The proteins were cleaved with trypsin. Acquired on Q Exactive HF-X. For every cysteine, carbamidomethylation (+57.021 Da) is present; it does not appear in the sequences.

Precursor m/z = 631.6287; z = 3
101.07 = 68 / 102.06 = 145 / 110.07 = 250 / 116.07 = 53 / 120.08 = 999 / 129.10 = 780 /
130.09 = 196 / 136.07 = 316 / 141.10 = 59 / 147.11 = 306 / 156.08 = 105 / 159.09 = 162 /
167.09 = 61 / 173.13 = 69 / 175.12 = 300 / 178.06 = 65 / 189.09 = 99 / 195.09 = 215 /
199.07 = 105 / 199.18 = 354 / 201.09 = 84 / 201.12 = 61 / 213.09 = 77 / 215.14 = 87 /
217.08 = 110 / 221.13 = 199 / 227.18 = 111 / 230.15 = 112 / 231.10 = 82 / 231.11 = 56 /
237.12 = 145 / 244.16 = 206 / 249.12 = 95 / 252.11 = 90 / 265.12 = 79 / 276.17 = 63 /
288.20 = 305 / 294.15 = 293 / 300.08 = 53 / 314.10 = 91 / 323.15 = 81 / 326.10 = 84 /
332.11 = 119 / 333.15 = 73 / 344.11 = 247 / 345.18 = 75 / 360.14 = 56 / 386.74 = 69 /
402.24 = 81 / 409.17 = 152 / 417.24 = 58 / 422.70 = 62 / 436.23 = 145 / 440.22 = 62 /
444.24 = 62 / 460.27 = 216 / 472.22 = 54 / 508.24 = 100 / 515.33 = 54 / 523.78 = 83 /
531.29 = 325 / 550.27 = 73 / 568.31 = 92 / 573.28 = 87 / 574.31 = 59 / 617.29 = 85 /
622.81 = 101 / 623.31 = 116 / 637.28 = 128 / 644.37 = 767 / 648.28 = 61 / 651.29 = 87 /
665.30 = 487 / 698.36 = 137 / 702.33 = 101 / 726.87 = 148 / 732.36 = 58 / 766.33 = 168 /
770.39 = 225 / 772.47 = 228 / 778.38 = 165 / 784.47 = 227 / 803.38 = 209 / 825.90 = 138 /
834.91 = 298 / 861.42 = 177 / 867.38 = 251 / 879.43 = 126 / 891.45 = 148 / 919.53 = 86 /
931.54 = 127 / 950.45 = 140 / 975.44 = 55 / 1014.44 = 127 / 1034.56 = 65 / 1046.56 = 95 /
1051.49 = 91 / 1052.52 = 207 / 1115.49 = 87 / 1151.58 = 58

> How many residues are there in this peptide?
Its length is 17 residues.

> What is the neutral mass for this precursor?
From (m/z − 1.00728) × 3 we get 1891.864 Da.

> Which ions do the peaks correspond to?
147.11 = y_1, 294.15 = y_2, 409.17 = y_3, 508.24 = y_4, 637.28 = y_5, 766.33 = y_6, 867.38 = y_7, 1014.44 = y_8, 1115.49 = y_9, 195.09 = b_2, 252.11 = b_3, 323.15 = b_4, 436.23 = b_5, 550.27 = b_6, 665.30 = b_7, 333.15 = b_7++, 778.38 = b_8, 879.43 = b_9, 440.22 = b_9++, 129.10 = y_1-H2O, 130.09 = y_1-NH3, 230.15 = y_2-CH4SO, 345.18 = y_3-CH4SO, 444.24 = y_4-CH4SO, 573.28 = y_5-CH4SO, 702.33 = y_6-CH4SO, 803.38 = y_7-CH4SO, 950.45 = y_8-CH4SO, 1051.49 = y_9-CH4SO, 861.42 = b_9-H2O, 167.09 = a_2, 360.14 = int TEE, 102.06 = immonium E, 110.07 = immonium H, 120.08 = immonium F

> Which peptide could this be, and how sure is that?
GHGAINDLTFTEEVDM[+15.9949]K, confident, 99%

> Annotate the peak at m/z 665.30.
The signal at m/z 665.30 is annotated b_7: the first 7 residues (GHGAIND), charge 1+.

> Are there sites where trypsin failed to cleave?
It has none.

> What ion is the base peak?
The ion at m/z 120.08 is immonium F, corresponding to the immonium ion of phenylalanine.

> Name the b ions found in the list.
b2, b3, b4, b5, b6, b7, b8 and b9.